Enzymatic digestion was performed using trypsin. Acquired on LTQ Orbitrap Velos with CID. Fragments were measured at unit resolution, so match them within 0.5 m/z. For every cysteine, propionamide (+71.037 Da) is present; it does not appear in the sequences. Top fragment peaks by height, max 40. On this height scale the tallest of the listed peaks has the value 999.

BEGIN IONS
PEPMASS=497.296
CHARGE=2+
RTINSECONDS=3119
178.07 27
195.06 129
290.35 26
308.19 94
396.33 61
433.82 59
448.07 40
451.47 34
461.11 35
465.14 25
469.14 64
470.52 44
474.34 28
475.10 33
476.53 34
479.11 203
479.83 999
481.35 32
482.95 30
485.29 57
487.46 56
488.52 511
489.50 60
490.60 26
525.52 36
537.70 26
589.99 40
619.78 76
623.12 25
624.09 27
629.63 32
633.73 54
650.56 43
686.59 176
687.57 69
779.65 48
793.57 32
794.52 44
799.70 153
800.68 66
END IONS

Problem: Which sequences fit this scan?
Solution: GHLGEVLIR
Match confidence: confident

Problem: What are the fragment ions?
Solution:
195.06 b2
290.35 b3-H2O
308.19 b3
488.52 prec-H2O^2+
686.59 y6
687.57 y6 M+1
799.70 y7
800.68 y7 M+1